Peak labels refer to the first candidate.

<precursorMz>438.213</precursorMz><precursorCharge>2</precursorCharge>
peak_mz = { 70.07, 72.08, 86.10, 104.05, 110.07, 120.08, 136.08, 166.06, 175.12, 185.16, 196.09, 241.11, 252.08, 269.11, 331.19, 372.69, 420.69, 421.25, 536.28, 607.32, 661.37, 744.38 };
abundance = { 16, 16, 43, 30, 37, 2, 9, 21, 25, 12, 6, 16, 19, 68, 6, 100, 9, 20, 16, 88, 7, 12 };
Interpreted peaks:
y1 +R 175.12
y3 +FV 421.25
y4 +D 536.28
y5 +A 607.32
y6 +H 744.38
y6 2+ 372.69
b2 +MH 269.11
a2 241.11
imm(V) 72.08
imm(M) 104.05
imm(H) 110.07
imm(F) 120.08
Possible identities: {"MHADFVR": "near certain, 99%"}
Modifications: none; Chemical formula: C38H58N12O10S; Calculated monoisotopic mass: 874.4120 Da; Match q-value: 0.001

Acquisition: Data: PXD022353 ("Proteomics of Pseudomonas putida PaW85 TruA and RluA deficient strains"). The sample was prepared from Pseudomonas putida KT2440. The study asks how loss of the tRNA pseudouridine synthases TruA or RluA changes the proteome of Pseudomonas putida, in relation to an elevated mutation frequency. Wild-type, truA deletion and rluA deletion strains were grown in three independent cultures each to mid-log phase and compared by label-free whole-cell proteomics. Conditions of this sample: strain: PaW85 (KT2440 isogenic); material: whole cells; genotype: rluA deletion; medium: M9 glucose + casamino acids; time: mid-log phase. The proteins had been digested by trypsin. Spectra from LTQ Orbitrap XL.